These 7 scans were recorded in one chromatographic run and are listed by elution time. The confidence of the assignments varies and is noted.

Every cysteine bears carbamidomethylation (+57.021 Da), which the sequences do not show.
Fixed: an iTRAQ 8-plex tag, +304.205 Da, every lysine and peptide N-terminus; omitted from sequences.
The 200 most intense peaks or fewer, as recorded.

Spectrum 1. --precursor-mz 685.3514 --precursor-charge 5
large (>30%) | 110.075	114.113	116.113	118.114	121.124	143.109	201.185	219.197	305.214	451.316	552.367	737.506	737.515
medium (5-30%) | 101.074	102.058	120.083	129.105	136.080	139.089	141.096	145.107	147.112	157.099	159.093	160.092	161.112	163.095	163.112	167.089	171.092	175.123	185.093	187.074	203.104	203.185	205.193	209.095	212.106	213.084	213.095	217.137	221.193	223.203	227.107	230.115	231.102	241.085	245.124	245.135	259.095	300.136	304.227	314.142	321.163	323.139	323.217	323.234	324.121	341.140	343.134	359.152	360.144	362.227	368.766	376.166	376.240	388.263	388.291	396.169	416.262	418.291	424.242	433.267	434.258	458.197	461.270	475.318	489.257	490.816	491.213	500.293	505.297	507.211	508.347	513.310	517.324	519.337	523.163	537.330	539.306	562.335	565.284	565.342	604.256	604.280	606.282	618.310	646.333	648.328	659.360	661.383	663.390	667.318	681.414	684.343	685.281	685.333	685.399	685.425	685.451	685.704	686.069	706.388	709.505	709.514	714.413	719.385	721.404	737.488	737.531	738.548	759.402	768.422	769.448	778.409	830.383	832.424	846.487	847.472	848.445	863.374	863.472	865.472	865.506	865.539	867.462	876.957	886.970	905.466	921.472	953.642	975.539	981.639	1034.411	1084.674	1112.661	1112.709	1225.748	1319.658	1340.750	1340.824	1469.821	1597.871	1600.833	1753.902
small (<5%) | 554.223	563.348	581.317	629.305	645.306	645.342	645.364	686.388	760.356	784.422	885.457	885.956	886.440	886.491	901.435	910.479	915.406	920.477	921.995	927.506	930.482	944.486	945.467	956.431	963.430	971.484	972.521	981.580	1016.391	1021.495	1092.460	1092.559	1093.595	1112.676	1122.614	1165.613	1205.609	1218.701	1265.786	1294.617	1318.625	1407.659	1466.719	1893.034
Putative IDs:
1) KPFMLDEEGDAQTEETQPSETK - high, 90%
Intensity explained: 29% | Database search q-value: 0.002 | From protein: Eukaryotic translation initiation factor 2 subunit 2 (EIF2S2, A0ABI8A9Q1) | Neutral mass: 3421.721 Da | Order not shown by the fragments: P2-F3, D6-E7, E8-A11, Q12-Q17, P18-S19
Matched peaks:
- 451.32: y1
- 552.37: y2
- 681.41: y3
- 865.51: y5
- 737.52: b1
- 981.64: b3
- 1112.66: b4
- 1225.75: b5
- 1469.82: b7
- 921.47: b11^2
- 663.39: y3-18
- 847.47: y5-18
- 424.24: y5-18^2
- 975.54: y6-18
- 1205.61: y8-18
- 1753.90: b10-17
- 876.96: b10-18^2
- 1319.66: b18-17^2
- 709.51: a1
- 953.64: a3
- 1084.67: a4
- 376.17: int PFM
- 604.28: int PFMLD
- 305.21: whole tag
- 114.11: tag reporter
- 116.11: tag reporter
- 118.11: tag reporter

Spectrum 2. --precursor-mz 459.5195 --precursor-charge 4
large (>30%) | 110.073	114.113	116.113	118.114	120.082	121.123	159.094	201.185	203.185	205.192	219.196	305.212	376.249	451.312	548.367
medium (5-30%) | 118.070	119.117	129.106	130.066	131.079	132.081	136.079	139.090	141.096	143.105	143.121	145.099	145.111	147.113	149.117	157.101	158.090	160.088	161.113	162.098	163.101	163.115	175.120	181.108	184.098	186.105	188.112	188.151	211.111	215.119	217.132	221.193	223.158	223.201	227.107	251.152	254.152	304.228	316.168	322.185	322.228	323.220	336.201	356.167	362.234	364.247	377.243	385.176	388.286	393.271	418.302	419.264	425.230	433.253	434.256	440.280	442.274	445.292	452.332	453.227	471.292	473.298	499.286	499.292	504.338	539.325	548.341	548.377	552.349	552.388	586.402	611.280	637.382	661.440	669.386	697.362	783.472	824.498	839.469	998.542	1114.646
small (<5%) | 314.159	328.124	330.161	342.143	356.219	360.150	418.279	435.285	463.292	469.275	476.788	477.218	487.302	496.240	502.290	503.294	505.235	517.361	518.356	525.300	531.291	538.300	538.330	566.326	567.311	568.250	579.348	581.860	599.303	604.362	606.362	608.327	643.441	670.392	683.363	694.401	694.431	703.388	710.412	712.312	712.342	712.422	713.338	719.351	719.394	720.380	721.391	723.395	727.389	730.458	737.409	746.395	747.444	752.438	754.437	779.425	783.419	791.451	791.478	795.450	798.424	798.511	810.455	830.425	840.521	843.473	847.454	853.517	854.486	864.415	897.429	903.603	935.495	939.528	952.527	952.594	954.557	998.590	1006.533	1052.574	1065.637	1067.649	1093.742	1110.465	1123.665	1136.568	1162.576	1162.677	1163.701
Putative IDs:
1) GHVATLDWVTK - high, 95%
Intensity explained: 27% | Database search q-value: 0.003 | From protein: BING4 C-terminal domain-containing protein (WDR46, A0ABI8AC21) | Neutral mass: 1834.049 Da | Order not shown by the fragments: V3-A4, W8-T10
Matched peaks:
- 451.31: y1
- 419.26: y4^2
- 952.53: y5
- 1065.64: y6
- 737.41: y10^2
- 362.23: b1
- 499.29: b2
- 669.39: b4
- 442.27: b6^2
- 998.54: b7
- 935.50: y5-17
- 752.44: b5-18
- 471.29: a2
- 110.07: immonium H
- 159.09: immonium W
- 305.21: whole tag
- 114.11: tag reporter
- 116.11: tag reporter
- 118.11: tag reporter
- 119.12: tag reporter
- 670.39: b4 isotope

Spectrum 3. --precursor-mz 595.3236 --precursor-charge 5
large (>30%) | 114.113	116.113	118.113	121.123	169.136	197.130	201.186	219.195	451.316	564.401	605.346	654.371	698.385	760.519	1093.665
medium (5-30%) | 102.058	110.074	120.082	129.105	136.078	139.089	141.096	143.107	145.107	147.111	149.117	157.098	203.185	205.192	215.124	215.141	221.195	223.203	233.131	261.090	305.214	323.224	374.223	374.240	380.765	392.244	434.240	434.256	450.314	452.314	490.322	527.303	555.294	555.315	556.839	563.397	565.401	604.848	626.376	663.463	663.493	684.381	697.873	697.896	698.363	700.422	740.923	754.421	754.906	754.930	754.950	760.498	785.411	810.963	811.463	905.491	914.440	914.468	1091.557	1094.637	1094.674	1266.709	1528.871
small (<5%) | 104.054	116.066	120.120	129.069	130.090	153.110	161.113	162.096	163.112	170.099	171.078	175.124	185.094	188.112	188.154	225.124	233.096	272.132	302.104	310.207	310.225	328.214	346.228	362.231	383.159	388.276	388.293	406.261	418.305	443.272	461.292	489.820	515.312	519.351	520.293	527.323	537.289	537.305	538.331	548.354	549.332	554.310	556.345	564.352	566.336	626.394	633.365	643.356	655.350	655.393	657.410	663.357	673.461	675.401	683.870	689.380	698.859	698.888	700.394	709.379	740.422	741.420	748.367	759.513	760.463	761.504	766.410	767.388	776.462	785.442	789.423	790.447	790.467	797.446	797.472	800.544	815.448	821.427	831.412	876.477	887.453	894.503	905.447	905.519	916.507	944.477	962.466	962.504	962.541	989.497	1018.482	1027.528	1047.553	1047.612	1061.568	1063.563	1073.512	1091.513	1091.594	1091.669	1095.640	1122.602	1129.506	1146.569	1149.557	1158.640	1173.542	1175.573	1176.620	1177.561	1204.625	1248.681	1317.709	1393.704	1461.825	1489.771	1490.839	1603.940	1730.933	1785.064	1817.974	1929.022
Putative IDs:
1) SYVMEIQSTTEGSAIRDHVLK - very high, 99%
Intensity explained: 31% | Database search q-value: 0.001 | From protein: Protein disulfide-isomerase (PDIA4, A0ABI8A4T8) | Neutral mass: 2971.582 Da | Order not shown by the fragments: G12-H18
Matched peaks:
- 451.32: y1
- 564.40: y2
- 663.46: y3
- 700.42: y10^2
- 1528.87: y11
- 815.45: y12^2
- 1730.93: y13
- 1817.97: y14
- 392.24: b1
- 555.32: b2
- 654.37: b3
- 785.41: b4
- 914.47: b5
- 1027.53: b6
- 527.32: y6-18^2
- 1929.02: y15-17
- 537.31: b2-18
- 1146.57: b18-18^2
- 527.30: a2
- 626.38: a3
- 104.05: immonium M
- 110.07: immonium H
- 136.08: immonium Y
- 305.21: whole tag
- 114.11: tag reporter
- 116.11: tag reporter
- 118.11: tag reporter
- 120.12: tag reporter
- 565.40: y2 isotope

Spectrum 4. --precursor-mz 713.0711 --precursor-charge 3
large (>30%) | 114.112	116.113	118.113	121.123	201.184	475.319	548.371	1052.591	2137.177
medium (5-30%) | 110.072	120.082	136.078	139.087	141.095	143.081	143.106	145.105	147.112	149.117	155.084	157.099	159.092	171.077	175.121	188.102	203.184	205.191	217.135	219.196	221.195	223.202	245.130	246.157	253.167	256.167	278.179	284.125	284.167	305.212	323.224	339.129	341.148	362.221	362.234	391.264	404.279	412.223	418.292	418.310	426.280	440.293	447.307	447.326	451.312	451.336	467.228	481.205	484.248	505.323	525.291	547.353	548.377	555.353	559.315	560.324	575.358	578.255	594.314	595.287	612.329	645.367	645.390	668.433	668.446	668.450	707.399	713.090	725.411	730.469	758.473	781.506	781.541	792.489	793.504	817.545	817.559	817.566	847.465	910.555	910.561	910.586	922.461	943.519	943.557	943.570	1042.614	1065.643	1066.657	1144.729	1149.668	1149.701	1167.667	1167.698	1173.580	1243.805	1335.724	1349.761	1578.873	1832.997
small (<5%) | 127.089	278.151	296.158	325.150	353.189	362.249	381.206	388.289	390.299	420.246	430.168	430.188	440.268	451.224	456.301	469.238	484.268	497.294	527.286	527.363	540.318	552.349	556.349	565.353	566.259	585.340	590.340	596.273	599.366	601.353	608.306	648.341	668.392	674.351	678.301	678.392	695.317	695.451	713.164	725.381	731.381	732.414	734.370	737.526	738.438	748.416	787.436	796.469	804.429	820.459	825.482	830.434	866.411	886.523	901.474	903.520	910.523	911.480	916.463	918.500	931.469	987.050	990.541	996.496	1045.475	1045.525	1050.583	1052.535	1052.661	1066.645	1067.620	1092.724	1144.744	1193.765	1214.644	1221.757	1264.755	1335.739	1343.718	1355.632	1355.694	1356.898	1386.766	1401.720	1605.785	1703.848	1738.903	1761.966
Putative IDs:
1) KNLQEEIDALEAR - moderate, 70%
2) something else - very low, 30%
Neutral mass: 2136.191 Da
Matched peaks:
- 175.12: y1
- 246.16: y2
- 188.10: y3^2
- 559.32: y5
- 674.35: y6
- 787.44: y7
- 916.46: y8
- 1045.53: y9
- 1173.58: y10
- 426.28: b2^2
- 1221.76: b5
- 1578.87: b8
- 825.48: b9^2
- 707.40: parent-17^3
- 305.21: whole tag
- 114.11: tag reporter
- 116.11: tag reporter
- 118.11: tag reporter
- 121.12: tag reporter
Probable co-eluting peptide: GYSLVSGGTDNHLVLVDLRPK, charge 4, m/z 712.91; its peaks: y2 548.37, b3 612.33, b4 725.41, y7 1144.73, y8 1243.81

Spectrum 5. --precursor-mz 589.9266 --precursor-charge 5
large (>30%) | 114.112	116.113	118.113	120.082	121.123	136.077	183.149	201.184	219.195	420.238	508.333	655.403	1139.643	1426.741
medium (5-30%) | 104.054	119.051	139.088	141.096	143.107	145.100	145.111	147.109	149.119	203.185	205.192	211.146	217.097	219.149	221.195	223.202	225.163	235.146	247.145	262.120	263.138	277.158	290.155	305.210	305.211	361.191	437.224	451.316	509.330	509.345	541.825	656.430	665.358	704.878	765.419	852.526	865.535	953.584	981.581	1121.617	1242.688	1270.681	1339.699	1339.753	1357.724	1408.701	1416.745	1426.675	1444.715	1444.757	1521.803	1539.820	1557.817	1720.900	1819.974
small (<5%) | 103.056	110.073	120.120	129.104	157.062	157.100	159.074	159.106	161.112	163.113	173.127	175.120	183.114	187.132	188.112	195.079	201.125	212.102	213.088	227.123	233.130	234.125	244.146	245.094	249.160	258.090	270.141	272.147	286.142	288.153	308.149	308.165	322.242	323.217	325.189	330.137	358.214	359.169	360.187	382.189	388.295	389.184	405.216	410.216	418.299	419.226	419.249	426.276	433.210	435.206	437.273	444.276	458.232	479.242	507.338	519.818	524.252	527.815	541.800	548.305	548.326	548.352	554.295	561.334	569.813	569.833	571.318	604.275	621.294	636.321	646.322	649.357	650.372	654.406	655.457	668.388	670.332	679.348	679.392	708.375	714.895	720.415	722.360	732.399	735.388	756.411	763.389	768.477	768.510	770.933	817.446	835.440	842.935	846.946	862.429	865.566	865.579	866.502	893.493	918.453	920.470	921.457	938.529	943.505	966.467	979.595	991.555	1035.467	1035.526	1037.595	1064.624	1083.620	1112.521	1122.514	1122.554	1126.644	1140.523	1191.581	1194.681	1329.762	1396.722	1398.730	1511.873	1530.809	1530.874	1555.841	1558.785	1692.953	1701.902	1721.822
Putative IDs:
1) DKETGMSSLYVFNPIFGK - very high, 99%
Intensity explained: 52% | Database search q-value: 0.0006 | From protein: ER membrane protein complex subunit 1 (EMC1, A0ABI7ZPV3) | Neutral mass: 2944.597 Da | Order not shown by the fragments: none
Matched peaks:
- 451.32: y1
- 508.33: y2
- 655.40: y3
- 768.48: y4
- 865.54: y5
- 979.60: y6
- 1126.64: y7
- 420.24: b1
- 852.53: b2
- 981.58: b3
- 541.83: b4^2
- 1139.64: b5
- 1270.68: b6
- 1357.72: b7
- 679.35: b7^2
- 1444.76: b8
- 1557.82: b9
- 1720.90: b10
- 1819.97: b11
- 1064.62: b4-18
- 1121.62: b5-18
- 561.33: b5-18^2
- 1339.70: b7-18
- 1426.74: b8-18
- 1539.82: b9-18
- 953.58: a3
- 1242.69: a6
- 1416.75: a8
- 159.07: int TG
- 212.10: int NP
- 262.12: int FN
- 263.14: int YV
- 270.14: int SSL-18
- 288.15: int SSL
- 359.17: int FNP
- 720.42: int KETG
- 104.05: immonium M
- 136.08: immonium Y
- 305.21: whole tag
- 114.11: tag reporter
- 116.11: tag reporter
- 118.11: tag reporter
- 120.12: tag reporter
- 121.12: tag reporter

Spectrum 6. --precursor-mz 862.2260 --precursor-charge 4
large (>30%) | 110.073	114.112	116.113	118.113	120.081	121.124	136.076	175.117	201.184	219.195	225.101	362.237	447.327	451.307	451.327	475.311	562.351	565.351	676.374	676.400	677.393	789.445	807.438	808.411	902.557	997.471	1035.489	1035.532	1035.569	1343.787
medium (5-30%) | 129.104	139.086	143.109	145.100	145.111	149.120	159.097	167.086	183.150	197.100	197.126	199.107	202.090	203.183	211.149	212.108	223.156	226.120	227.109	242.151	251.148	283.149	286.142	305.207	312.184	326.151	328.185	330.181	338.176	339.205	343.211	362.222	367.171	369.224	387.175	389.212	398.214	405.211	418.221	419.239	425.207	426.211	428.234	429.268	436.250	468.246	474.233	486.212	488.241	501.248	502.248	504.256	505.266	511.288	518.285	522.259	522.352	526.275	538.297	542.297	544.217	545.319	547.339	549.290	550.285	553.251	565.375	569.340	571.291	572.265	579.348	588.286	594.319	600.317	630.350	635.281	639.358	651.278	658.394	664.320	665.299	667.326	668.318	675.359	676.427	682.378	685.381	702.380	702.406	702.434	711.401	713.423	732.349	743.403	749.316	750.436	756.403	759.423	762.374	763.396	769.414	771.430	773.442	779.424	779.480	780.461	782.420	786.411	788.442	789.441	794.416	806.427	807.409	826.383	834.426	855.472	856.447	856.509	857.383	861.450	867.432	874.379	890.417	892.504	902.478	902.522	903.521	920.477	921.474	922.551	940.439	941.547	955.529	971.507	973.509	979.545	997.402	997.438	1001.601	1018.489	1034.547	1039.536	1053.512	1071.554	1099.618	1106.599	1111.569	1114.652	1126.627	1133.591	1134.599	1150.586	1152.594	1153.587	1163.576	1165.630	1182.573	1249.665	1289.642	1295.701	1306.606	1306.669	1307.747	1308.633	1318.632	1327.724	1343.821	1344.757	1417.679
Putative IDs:
1) GISNMLDVNGLFSLSHITQLVLSHNK - very high, 99%
Intensity explained: 24% | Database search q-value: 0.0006 | From protein: Disease resistance R13L4/SHOC-2-like LRR domain-containing protein (RSU1, A0ABI7YT75) | Neutral mass: 3444.875 Da | Order not shown by the fragments: L6-D7, G10-I17, T18-L20
Matched peaks:
- 451.33: y1
- 565.35: y2
- 702.41: y3
- 789.45: y4
- 902.52: y5
- 1001.60: y6
- 1343.79: y9
- 1099.62: y17^2
- 771.43: y18^3
- 362.24: b1
- 475.31: b2
- 562.35: b3
- 676.40: b4
- 807.44: b5
- 1035.53: b7
- 1134.60: b8
- 685.38: y3-17
- 447.33: a2
- 328.19: int LDV
- 405.21: int GLFS
- 110.07: immonium H
- 114.11: tag reporter
- 116.11: tag reporter
- 118.11: tag reporter
- 903.52: y5 isotope

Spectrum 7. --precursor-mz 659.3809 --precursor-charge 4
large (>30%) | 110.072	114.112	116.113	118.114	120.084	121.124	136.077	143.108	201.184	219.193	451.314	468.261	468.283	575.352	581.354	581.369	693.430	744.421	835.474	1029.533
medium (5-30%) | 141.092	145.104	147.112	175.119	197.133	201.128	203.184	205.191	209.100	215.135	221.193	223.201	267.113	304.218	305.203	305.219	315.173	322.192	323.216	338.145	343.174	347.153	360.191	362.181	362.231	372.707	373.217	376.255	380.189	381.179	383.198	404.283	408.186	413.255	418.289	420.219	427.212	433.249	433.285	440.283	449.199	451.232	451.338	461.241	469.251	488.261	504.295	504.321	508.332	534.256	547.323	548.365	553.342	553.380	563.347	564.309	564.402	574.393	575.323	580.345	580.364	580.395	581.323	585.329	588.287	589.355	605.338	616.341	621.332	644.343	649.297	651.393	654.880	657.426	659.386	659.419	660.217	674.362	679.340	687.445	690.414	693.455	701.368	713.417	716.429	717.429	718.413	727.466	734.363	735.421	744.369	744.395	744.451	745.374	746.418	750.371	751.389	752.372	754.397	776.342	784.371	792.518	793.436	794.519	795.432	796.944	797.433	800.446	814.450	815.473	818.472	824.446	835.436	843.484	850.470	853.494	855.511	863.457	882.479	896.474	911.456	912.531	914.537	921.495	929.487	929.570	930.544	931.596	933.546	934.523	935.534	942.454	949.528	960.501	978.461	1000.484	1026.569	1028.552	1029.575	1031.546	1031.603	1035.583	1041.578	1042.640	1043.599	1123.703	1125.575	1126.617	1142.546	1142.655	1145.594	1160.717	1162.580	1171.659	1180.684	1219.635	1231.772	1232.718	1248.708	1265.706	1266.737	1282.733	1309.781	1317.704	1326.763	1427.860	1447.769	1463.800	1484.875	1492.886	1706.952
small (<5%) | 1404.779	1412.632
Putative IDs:
1) YIYVADILAHEIHVLEK - very high, 99%
Intensity explained: 29% | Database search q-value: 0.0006 | From protein: Paraoxonase (PON2, A0ABI7WBV4) | Neutral mass: 2633.494 Da | Order not shown by the fragments: none
Matched peaks:
- 451.31: y1
- 580.36: y2
- 693.46: y3
- 792.52: y4
- 929.57: y5
- 1042.64: y6
- 654.88: y8^2
- 690.41: y9^2
- 1492.89: y10
- 468.28: b1
- 581.35: b2
- 744.42: b3
- 843.48: b4
- 914.54: b5
- 1029.58: b6
- 1142.66: b7
- 1326.76: b9
- 1463.80: b10
- 796.94: b11^2
- 853.49: b12^2
- 912.53: y5-17
- 563.35: b2-18
- 440.28: a1
- 716.43: a3
- 659.39: parent^4
- 338.15: int AHE
- 451.23: int LAHE
- 110.07: immonium H
- 136.08: immonium Y
- 114.11: tag reporter
- 116.11: tag reporter
- 118.11: tag reporter

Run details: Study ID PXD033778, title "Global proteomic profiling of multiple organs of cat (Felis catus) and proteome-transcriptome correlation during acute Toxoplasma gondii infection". The sample was sourced from Felis catus. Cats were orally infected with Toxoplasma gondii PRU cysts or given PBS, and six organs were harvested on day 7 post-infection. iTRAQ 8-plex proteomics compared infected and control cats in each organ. Conditions of this sample: time: 7 days post-infection. The protease here was trypsin. Instrument for these spectra: TripleTOF 5600.